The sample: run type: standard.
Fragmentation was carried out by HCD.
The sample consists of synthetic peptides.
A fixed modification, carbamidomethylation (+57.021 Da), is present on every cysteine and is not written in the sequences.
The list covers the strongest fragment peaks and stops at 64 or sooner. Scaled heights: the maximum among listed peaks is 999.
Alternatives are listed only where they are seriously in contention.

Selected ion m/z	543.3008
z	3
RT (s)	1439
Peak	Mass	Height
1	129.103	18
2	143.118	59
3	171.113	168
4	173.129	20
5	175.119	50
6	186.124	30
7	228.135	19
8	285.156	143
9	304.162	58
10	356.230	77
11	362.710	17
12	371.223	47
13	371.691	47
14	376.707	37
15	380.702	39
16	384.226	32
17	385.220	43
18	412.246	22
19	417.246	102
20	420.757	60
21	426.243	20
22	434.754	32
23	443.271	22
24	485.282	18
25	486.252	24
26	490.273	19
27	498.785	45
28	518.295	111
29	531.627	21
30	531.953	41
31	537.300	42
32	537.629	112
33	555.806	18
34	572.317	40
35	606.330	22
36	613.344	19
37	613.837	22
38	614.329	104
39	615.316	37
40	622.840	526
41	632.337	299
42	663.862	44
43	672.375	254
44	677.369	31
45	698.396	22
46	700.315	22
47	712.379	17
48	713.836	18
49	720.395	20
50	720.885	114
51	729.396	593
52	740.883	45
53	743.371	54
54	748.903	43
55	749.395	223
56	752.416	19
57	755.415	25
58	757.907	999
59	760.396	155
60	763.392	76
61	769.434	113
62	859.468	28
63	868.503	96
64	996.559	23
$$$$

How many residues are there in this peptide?
It contains 15 residues.

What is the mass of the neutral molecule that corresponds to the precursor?
In daltons, 1626.881, from (m/z − 1.00728) × 3.

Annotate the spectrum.
- 143.118: a2
- 171.113: b2
- 175.119: y1
- 228.135: internal VQ
- 285.156: b3
- 304.162: y2
- 356.230: a4
- 376.707: b8-NH3^2+
- 380.702: y6^2+
- 384.226: b4
- 385.220: b8^2+
- 417.246: y3
- 426.243: b9-NH3^2+
- 434.754: b9^2+
- 490.273: b10-NH3^2+
- 498.785: b10^2+
- 518.295: y4
- 537.300: p-H2O^3+
- 537.629: p-NH3^3+
- 555.806: b11^2+
- 572.317: y10^2+
- 606.330: b12^2+
- 613.837: y11-H2O^2+
- 614.329: y5-H2O
- 615.316: y5-NH3
- 622.840: y11^2+
- 632.337: y5
- 663.862: y12-NH3^2+
- 672.375: y12^2+
- 698.396: b7
- 720.395: y13-H2O^2+
- 720.885: y13-NH3^2+
- 729.396: y13^2+
- 743.371: y6-NH3
- 748.903: y14-H2O^2+
- 749.395: y14-NH3^2+
- 757.907: y14^2+
- 760.396: y6
- 769.434: b8
- 859.468: y7
- 868.503: b9
- 996.559: b10

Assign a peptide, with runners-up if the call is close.
LGNVTRGAVQNTIER
Confidence: almost certain, 99%

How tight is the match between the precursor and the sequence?
Against the calculated m/z of 543.3007, the error is +0.2 ppm.

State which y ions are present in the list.
y1, y2, y3, y4, y5, y6, y7, y10, y11, y12, y13 and y14.

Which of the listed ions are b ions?
b2, b3, b4, b7, b8, b9, b10, b11 and b12.